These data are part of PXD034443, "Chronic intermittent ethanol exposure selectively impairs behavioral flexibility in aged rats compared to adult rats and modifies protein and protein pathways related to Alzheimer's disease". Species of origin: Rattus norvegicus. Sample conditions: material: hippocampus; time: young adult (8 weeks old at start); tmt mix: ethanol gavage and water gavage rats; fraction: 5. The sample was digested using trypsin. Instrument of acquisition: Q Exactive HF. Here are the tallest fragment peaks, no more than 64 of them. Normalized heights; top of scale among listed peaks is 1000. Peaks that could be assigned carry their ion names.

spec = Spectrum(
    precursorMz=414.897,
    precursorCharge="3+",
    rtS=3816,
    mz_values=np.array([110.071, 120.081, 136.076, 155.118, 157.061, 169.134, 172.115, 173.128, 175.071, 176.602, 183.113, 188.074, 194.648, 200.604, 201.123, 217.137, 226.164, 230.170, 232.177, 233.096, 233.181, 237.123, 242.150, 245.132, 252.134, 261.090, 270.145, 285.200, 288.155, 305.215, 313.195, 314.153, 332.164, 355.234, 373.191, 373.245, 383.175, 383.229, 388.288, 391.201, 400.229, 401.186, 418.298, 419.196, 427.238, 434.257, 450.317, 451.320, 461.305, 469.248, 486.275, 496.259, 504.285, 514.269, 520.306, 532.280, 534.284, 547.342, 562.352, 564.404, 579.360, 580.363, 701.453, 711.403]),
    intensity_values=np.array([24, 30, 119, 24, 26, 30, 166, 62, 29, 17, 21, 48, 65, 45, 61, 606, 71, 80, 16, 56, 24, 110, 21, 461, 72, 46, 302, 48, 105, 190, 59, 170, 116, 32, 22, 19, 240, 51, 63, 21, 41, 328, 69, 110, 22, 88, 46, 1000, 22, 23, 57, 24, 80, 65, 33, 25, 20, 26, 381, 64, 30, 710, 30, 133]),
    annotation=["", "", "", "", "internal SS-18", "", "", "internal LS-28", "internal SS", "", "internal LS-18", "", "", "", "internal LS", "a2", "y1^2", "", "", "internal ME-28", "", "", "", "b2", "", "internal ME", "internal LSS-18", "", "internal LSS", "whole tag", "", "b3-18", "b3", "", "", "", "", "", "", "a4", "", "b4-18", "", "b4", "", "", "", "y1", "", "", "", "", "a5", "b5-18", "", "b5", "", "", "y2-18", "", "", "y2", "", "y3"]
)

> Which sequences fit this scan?
1) MLSSIMEK(+304.21), probability 0.99

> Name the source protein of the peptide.
Adenylate kinase isoenzyme 1 (Ak1, P39069), residues 56 to 63 (shared; other genes: 1).

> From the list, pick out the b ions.
b2, b3, b4 and b5.